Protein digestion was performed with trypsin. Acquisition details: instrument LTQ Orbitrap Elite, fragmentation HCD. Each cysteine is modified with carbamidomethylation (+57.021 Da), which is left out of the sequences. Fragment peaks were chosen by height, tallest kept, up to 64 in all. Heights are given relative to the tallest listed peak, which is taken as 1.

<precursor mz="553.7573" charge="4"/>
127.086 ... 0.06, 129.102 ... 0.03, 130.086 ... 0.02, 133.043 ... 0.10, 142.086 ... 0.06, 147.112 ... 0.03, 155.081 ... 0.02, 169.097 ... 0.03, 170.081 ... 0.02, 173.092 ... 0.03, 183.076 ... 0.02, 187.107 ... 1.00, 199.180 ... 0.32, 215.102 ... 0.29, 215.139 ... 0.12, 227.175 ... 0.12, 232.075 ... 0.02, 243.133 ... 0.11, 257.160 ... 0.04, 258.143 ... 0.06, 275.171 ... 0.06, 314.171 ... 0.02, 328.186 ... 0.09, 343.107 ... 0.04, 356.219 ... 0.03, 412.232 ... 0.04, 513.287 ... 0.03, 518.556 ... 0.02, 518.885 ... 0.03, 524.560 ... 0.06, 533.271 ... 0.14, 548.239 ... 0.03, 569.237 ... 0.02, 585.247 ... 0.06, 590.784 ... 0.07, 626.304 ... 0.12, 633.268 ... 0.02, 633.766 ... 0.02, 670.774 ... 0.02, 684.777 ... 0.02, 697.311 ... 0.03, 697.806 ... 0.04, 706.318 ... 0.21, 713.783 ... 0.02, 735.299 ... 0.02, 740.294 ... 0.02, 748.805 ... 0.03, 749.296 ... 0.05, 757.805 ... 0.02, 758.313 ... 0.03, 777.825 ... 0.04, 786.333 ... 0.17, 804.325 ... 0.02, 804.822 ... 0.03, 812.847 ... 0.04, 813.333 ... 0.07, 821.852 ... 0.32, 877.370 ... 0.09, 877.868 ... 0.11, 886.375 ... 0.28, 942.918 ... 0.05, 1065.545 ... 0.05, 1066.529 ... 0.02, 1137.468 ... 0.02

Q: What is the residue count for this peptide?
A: It has 19 residues.

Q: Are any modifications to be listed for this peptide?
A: No, nothing to report.

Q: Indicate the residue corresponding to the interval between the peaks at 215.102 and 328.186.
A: Between the peaks lies a gap of 113.084, matching leucine or isoleucine (L/I), for which the residue mass is 113.084.

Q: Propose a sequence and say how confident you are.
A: DVLLEACCADGHRMATHQK
Certainty: firm, 99%

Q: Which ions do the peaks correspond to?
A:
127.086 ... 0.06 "n/a", 129.102 ... 0.03 "y1-H2O", 130.086 ... 0.02 "y1-NH3", 133.043 ... 0.10 "C(cam) immonium", 142.086 ... 0.06 "n/a", 147.112 ... 0.03 "y1", 155.081 ... 0.02 "internal AT-H2O", 169.097 ... 0.03 "n/a", 170.081 ... 0.02 "n/a", 173.092 ... 0.03 "internal AT", 183.076 ... 0.02 "n/a", 187.107 ... 1.00 "a2", 199.180 ... 0.32 "internal LL-CO", 215.102 ... 0.29 "b2", 215.139 ... 0.12 "internal LE-CO", 227.175 ... 0.12 "internal LL", 232.075 ... 0.02 "internal AC", 243.133 ... 0.11 "internal LE", 257.160 ... 0.04 "y2-H2O", 258.143 ... 0.06 "y2-NH3", 275.171 ... 0.06 "y2", 314.171 ... 0.02 "internal LEA", 328.186 ... 0.09 "b3", 343.107 ... 0.04 "n/a", 356.219 ... 0.03 "internal LLE", 412.232 ... 0.04 "y3", 513.287 ... 0.03 "n/a", 518.556 ... 0.02 "n/a", 518.885 ... 0.03 "n/a", 524.560 ... 0.06 "y13³⁺", 533.271 ... 0.14 "y9²⁺", 548.239 ... 0.03 "y14³⁺", 569.237 ... 0.02 "n/a", 585.247 ... 0.06 "n/a", 590.784 ... 0.07 "y10²⁺", 626.304 ... 0.12 "y11²⁺", 633.268 ... 0.02 "n/a", 633.766 ... 0.02 "n/a", 670.774 ... 0.02 "n/a", 684.777 ... 0.02 "n/a", 697.311 ... 0.03 "y12-H2O²⁺", 697.806 ... 0.04 "y12-NH3²⁺", 706.318 ... 0.21 "y12²⁺", 713.783 ... 0.02 "n/a", 735.299 ... 0.02 "n/a", 740.294 ... 0.02 "n/a", 748.805 ... 0.03 "n/a", 749.296 ... 0.05 "n/a", 757.805 ... 0.02 "n/a", 758.313 ... 0.03 "n/a", 777.825 ... 0.04 "y13-NH3²⁺", 786.333 ... 0.17 "y13²⁺", 804.325 ... 0.02 "n/a", 804.822 ... 0.03 "n/a", 812.847 ... 0.04 "y14-H2O²⁺", 813.333 ... 0.07 "y14-NH3²⁺", 821.852 ... 0.32 "y14²⁺", 877.370 ... 0.09 "y15-H2O²⁺", 877.868 ... 0.11 "y15-NH3²⁺", 886.375 ... 0.28 "y15²⁺", 942.918 ... 0.05 "y16²⁺", 1065.545 ... 0.05 "y9", 1066.529 ... 0.02 "n/a", 1137.468 ... 0.02 "n/a"

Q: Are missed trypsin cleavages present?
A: The enzyme failed to cut after R13, giving a count of 1.

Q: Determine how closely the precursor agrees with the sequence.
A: The calculated value is m/z 553.7569, and the resulting error is +0.8 ppm.